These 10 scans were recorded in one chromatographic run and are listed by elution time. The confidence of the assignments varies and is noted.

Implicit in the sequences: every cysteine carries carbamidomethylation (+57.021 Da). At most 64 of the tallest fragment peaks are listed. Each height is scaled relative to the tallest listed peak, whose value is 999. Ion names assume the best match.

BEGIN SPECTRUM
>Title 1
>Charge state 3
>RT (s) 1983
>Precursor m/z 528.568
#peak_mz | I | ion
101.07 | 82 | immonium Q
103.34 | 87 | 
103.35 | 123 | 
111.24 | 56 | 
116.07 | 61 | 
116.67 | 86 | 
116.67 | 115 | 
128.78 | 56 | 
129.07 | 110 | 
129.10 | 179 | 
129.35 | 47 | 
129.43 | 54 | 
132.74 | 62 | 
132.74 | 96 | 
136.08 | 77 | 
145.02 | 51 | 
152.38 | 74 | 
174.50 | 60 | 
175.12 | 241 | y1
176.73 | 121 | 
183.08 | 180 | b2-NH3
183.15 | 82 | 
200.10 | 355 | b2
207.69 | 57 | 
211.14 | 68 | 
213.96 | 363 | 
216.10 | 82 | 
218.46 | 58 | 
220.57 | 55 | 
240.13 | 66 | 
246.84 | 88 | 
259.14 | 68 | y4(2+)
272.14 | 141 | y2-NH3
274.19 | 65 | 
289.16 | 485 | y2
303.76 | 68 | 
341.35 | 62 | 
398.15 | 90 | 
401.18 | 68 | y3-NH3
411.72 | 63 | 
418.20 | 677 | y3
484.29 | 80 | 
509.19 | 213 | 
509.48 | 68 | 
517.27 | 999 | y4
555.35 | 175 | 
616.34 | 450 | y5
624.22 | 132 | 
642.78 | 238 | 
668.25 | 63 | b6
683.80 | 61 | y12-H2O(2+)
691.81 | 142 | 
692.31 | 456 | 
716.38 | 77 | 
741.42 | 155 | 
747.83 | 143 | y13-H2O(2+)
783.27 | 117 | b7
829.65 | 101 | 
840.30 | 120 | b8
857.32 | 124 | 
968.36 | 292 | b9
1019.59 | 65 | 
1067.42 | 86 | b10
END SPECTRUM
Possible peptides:
1) AQVTEDDGQVVENR, carrying an aluminium ion in place of three protons (+23.958 Da) at an undetermined site | 0.90

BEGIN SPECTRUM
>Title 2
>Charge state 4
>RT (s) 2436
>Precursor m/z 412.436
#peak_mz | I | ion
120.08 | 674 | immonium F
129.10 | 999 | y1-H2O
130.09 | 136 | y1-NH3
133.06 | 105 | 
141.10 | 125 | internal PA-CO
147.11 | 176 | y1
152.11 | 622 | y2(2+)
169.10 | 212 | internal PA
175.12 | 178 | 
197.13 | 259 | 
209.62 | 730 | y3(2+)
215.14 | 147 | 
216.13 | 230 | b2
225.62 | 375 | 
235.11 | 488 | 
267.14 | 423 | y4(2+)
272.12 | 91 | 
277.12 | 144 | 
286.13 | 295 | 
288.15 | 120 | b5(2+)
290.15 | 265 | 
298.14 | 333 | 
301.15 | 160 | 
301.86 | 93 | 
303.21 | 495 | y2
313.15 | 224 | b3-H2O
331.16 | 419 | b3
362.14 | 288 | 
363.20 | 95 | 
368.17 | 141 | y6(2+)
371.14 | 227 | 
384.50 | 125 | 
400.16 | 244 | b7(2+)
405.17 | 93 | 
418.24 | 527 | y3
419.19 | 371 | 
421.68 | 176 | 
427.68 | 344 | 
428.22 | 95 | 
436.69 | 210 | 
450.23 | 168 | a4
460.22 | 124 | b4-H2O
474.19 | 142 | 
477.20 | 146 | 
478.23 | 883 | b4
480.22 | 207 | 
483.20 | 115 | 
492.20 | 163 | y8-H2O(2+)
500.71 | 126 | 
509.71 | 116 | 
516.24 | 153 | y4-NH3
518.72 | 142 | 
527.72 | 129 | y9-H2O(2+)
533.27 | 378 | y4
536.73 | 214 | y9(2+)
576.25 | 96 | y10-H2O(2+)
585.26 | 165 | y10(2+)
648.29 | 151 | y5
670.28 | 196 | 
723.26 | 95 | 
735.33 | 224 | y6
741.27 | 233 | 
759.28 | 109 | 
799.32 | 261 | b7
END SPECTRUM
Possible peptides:
1) SKDFPAEISDDDRK + an aluminium ion in place of three protons (+23.958 Da) (site open) | 0.90

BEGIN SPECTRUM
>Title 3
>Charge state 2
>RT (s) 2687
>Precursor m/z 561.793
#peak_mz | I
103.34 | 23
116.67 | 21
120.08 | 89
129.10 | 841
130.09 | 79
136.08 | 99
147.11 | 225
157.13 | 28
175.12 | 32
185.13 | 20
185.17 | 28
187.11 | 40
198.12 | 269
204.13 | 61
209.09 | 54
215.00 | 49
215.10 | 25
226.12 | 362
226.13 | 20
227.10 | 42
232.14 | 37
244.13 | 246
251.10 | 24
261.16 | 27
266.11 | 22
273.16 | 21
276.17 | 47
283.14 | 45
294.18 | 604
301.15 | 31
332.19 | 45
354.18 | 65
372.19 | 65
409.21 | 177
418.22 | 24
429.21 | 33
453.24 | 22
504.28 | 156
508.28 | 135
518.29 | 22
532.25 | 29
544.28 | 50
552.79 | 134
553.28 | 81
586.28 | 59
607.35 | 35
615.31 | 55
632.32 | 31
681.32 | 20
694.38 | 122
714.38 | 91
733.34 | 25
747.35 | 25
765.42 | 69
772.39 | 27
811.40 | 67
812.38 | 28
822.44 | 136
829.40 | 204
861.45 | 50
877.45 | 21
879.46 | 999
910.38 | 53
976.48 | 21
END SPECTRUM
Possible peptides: no confident match

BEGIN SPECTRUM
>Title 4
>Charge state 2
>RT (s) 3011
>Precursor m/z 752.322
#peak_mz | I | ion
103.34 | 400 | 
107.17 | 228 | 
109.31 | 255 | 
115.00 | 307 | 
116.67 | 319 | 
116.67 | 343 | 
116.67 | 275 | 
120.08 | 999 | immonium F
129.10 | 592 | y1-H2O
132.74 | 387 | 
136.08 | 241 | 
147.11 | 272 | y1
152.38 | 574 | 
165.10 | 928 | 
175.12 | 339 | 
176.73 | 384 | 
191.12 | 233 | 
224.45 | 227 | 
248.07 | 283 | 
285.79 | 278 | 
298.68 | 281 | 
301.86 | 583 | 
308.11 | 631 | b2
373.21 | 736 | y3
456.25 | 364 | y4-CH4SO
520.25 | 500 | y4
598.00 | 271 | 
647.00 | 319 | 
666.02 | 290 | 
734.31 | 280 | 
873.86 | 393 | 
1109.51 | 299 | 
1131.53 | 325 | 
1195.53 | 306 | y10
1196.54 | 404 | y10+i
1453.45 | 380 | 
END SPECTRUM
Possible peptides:
1) FCSCSELVM(+15.99)PEK via the M+1 peak | 0.75

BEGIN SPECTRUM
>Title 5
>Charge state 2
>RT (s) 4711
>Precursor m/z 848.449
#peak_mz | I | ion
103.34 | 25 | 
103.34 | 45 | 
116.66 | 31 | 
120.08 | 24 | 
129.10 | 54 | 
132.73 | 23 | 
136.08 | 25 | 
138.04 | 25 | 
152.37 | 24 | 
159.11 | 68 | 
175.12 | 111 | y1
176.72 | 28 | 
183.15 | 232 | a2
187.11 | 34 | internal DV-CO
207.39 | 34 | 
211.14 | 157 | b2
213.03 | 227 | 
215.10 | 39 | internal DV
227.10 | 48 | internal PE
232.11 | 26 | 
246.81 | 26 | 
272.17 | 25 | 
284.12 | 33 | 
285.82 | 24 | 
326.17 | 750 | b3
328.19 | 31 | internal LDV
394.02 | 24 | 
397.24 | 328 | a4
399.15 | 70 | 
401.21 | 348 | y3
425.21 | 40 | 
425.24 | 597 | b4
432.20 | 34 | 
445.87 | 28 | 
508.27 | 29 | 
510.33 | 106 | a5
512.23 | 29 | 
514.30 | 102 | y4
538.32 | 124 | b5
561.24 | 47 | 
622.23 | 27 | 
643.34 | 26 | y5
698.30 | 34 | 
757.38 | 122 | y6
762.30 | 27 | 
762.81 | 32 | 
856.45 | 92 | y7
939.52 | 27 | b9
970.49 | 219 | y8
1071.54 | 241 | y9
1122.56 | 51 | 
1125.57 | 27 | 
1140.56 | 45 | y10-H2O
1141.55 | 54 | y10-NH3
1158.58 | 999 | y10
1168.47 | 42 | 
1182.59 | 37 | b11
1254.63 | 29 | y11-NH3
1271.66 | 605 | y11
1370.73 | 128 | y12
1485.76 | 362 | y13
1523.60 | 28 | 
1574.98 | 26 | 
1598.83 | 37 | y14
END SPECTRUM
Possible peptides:
1) PLDVISTNVNEIPER | 0.99

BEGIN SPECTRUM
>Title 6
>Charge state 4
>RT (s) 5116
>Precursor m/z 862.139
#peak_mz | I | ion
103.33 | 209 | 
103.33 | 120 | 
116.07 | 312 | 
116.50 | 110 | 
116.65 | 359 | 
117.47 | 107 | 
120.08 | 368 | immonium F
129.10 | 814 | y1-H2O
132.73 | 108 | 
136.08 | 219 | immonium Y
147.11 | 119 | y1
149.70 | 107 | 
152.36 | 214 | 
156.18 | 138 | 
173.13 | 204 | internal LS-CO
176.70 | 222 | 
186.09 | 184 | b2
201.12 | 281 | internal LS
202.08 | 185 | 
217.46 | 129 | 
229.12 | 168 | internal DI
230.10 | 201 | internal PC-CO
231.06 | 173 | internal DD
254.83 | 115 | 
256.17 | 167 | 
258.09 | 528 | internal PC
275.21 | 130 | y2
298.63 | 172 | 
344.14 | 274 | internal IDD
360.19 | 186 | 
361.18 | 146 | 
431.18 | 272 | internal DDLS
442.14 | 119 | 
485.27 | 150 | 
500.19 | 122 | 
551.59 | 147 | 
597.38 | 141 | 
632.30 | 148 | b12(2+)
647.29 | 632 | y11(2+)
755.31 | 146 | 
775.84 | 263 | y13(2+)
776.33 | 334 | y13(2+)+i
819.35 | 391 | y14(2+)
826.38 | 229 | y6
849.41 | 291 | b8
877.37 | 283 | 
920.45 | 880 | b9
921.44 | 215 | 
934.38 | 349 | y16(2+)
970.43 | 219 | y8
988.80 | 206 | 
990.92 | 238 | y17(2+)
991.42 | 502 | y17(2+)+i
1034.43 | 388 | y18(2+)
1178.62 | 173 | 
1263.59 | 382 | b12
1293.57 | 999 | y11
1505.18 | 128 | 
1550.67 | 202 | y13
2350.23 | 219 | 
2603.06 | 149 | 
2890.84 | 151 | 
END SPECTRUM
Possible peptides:
1) GQSYKGDIAIDDLSLDDSPCPPEGSCDFEKK via the M+2 peak | 0.90

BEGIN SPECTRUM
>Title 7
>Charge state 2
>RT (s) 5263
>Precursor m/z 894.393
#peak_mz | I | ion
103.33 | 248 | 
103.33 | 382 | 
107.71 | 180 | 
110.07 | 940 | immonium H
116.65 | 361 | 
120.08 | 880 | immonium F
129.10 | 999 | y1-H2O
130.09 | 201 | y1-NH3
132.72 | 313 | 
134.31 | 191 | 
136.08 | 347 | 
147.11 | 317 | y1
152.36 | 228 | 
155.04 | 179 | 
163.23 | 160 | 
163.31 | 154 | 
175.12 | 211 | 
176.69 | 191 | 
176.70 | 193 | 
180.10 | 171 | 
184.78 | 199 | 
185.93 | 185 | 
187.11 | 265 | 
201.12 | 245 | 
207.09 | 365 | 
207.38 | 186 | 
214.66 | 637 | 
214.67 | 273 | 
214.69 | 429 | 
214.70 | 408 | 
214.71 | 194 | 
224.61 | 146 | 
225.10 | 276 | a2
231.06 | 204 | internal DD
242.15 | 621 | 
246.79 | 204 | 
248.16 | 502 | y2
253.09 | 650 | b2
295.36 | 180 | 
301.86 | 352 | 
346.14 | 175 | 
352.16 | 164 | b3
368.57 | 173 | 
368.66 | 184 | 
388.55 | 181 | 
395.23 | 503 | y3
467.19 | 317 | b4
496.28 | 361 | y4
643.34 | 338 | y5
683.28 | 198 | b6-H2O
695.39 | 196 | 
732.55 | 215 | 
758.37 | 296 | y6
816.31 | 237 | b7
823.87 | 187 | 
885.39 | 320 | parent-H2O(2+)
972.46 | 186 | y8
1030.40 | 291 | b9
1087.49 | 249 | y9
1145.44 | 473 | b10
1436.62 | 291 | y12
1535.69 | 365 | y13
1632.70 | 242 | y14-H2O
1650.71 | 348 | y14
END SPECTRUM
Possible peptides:
1) HS(+27.99)VDSFDDVDFTFTK | 0.85

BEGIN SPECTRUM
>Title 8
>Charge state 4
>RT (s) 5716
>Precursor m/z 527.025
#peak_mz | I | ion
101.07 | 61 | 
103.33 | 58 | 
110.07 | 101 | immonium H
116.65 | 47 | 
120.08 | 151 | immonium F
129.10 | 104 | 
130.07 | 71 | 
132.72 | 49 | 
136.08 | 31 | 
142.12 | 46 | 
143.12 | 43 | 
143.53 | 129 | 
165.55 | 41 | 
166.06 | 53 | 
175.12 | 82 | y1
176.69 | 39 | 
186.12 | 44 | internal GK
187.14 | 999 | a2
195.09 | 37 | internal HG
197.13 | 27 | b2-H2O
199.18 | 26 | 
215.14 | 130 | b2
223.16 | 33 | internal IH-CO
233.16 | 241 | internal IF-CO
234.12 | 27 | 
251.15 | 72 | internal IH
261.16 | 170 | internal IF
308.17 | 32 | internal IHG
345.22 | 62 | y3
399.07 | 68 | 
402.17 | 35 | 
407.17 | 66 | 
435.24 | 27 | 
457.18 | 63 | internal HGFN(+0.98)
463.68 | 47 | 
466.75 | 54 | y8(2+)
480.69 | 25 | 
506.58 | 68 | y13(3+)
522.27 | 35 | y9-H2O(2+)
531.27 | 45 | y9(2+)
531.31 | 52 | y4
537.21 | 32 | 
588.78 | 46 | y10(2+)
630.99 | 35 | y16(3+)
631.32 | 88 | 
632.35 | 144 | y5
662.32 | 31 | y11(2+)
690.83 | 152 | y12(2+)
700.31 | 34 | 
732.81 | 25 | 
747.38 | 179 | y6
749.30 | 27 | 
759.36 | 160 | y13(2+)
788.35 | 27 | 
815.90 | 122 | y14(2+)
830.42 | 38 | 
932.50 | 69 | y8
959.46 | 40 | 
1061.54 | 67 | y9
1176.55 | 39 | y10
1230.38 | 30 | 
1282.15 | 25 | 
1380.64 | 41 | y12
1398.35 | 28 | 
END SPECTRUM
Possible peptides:
1) TIFIIHGFN(+0.98)EGKDTWAVR | 0.99

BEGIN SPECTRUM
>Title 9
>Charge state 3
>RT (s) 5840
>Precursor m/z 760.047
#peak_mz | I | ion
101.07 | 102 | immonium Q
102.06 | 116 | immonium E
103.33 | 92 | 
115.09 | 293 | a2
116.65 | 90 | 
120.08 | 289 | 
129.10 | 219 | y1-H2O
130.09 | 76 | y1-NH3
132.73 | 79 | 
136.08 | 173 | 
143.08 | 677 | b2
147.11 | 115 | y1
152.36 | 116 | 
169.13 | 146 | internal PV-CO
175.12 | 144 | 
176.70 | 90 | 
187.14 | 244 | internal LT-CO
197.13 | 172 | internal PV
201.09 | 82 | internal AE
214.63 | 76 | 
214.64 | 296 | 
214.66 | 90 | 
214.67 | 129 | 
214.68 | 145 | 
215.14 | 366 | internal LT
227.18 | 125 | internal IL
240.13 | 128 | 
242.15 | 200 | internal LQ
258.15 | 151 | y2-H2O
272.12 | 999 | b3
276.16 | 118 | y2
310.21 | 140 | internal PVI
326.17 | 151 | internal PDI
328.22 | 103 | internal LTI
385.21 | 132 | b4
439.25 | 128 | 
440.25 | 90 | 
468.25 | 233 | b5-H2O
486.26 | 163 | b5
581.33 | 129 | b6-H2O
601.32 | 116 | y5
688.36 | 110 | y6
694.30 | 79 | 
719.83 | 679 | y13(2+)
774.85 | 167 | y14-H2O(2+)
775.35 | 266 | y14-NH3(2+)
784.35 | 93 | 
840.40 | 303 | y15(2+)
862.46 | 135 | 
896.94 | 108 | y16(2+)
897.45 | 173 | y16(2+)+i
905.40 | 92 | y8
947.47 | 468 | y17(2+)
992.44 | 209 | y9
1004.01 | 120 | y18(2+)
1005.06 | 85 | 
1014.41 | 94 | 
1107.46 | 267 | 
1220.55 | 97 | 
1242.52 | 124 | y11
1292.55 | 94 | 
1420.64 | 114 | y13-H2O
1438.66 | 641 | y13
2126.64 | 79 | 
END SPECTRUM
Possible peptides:
1) AAELTILQPVIDSGCSPDIEK + a sodium ion in place of a proton (+21.982 Da) (site open) | 0.90

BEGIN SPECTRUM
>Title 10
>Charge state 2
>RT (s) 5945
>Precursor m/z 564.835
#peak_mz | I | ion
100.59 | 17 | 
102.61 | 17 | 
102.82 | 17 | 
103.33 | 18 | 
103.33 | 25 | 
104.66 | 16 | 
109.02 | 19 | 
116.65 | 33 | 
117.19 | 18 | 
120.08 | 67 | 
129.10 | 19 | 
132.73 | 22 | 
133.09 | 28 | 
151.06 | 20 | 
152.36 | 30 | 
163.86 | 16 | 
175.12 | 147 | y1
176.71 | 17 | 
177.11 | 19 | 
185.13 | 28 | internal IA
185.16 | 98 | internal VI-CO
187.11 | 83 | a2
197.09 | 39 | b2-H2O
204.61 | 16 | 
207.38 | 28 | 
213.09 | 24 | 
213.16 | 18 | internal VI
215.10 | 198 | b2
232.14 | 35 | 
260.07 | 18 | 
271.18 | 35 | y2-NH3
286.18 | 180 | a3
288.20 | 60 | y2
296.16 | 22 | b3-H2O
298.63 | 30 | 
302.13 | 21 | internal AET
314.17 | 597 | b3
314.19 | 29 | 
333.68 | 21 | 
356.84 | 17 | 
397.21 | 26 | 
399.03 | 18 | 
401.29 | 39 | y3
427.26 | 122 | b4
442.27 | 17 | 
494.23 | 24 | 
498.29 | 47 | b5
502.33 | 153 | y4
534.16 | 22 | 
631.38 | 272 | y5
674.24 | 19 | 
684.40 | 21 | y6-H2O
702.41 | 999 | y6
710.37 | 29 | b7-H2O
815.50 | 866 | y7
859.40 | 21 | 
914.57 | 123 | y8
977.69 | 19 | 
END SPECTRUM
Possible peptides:
1) (+27.99)-SVVIAETIIR | 0.75
2) S(+27.99)VVIAETIIR | 0.15
The doubt is over which residue is modified.

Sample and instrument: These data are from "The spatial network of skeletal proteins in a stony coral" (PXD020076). Origin (species): Stylophora pistillata. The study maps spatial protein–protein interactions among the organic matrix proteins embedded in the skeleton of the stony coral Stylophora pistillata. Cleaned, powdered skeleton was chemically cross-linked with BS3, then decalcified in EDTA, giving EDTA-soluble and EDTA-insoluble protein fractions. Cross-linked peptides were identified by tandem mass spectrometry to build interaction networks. The sample: material: skeleton (cleaned skeletal powder); treatment: BS3 cross-linking; extract: EDTA-soluble skeletal organic matrix. The protease here was trypsin. The instrument in this experiment was Q Exactive HF.